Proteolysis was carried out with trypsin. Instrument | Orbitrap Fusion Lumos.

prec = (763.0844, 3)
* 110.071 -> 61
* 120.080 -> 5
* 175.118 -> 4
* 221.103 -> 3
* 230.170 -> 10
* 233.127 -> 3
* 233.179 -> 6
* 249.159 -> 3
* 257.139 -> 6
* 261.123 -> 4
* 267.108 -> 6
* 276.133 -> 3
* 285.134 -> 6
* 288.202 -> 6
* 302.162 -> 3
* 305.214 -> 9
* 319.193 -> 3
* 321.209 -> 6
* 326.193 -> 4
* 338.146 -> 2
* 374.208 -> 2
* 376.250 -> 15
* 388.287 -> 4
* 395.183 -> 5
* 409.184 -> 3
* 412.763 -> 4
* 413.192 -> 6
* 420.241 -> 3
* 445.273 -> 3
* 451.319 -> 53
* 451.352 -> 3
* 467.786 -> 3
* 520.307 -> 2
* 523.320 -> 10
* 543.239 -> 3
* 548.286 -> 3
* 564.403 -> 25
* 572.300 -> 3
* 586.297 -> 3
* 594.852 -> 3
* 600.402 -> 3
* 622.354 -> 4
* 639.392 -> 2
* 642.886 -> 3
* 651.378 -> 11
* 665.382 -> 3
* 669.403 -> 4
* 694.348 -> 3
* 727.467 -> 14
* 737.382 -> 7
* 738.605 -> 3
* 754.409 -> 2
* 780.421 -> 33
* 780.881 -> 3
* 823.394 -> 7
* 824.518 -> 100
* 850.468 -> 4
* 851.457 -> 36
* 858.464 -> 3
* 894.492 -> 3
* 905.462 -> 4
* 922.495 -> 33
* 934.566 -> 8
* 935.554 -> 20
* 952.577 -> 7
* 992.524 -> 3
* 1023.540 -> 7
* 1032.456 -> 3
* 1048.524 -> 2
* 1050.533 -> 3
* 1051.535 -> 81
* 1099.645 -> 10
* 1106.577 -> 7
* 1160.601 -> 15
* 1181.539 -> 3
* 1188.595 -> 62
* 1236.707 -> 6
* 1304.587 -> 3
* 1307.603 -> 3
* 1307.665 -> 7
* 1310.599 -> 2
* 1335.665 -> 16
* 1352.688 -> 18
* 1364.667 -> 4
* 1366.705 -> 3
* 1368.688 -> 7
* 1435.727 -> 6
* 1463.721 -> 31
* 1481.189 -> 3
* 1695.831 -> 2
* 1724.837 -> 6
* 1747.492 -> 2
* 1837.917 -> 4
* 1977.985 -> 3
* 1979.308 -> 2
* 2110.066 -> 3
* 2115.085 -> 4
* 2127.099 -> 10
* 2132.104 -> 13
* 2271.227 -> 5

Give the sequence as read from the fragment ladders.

Neutral precursor mass: 2286.231 Da, from m/z 763.0844 at charge 3+.

y series, C-terminal end first, starting from the mass of water plus a proton (19.018):
y1 451.319: +432.301 = K(+304.21)
y2 564.403: +113.084 = L/I
y3 727.467: +163.064 = Y
y4 824.518: +97.051 = P
y5 952.577: +128.059 = Q
y6 1099.645: +147.068 = F
y7 1236.707: +137.062 = H
What is left from the last y ion to MH+: 1050.53 = a gap of unknown composition

b ions read from the N-terminal end; the starting point is a proton (1.007):
b1 376.250: +375.243 = A with the terminal +304.21
b2 523.320: +147.070 = F
b3 651.378: +128.058 = Q
b4 780.421: +129.043 = E
b5 851.457: +71.036 = A
b6 922.495: +71.038 = A
b7 1051.535: +129.040 = E
b8 1188.595: +137.060 = H
b9 1335.665: +147.070 = F
b10 1463.721: +128.056 = Q

The peptide assignment is [+304.2071]-AFQEAAEHFQPYIK[+304.2071], for which the calculated mass is 2286.229 Da. Caveat: nothing in these steps tells L from I.

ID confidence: 99%
Peaks accounted for:
m/z 110.071: imm(H)
m/z 120.080: imm(F)
m/z 233.127: int PY-CO
m/z 257.139: int HF-CO
m/z 261.123: int PY
m/z 267.108: int EH
m/z 276.133: int FQ
m/z 285.134: int HF
m/z 305.214: cleaved tag
m/z 338.146: int AEH
m/z 374.208: int PYI
m/z 376.250: b1
m/z 409.184: int AAEH
m/z 412.763: y4++
m/z 413.192: int HFQ
m/z 451.319: y1
m/z 523.320: b2
m/z 564.403: y2
m/z 651.378: b3
m/z 727.467: y3
m/z 754.409: y10++
m/z 780.421: b4
m/z 824.518: y4
m/z 851.457: b5
m/z 905.462: b6-NH3
m/z 922.495: b6
m/z 935.554: y5-NH3
m/z 952.577: y5
m/z 1023.540: a7
m/z 1051.535: b7
m/z 1099.645: y6
m/z 1160.601: a8
m/z 1188.595: b8
m/z 1236.707: y7
m/z 1307.665: a9
m/z 1335.665: b9
m/z 1435.727: a10
m/z 1463.721: b10